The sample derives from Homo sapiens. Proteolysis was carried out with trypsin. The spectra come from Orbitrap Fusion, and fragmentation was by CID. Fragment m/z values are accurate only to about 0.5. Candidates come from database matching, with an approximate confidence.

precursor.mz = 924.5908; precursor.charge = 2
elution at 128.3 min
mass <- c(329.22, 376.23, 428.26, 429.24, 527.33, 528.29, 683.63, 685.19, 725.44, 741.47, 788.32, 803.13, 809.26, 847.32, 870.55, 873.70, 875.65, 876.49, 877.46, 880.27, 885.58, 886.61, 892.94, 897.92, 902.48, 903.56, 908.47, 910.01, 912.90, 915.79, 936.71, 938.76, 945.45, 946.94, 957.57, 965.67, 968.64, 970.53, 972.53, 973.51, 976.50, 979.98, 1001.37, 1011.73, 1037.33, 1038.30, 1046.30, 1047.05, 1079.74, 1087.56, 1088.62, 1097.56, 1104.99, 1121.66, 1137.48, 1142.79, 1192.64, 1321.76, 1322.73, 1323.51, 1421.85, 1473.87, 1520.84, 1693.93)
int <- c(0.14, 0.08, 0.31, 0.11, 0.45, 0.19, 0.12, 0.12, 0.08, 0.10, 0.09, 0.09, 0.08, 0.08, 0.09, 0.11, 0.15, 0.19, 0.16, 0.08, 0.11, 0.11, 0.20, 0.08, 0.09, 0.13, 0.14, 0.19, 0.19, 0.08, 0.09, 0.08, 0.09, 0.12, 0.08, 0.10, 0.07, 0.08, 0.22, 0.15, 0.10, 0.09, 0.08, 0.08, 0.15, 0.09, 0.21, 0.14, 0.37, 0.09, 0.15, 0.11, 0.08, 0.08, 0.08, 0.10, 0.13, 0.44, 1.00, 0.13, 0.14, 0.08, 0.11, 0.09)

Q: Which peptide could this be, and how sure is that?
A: (tmt)-VVVPHDVGLTILK(tmt)
Assignment confidence: 99%

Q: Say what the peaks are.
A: 329.22 [b1] | 376.23 [y1] | 428.26 [b2] | 429.24 [b2 iso1] | 527.33 [b3] | 528.29 [b3 iso1] | 873.70 [y6] | 876.49 [b6] | 915.79 [parent-H2O^2] | 957.57 [b7-H2O] | 972.53 [y7] | 973.51 [y7 iso1] | 1087.56 [y8] | 1321.76 [y10]

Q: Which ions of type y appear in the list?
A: y1, y6, y7, y8 and y10.

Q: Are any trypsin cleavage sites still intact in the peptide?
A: No site was missed.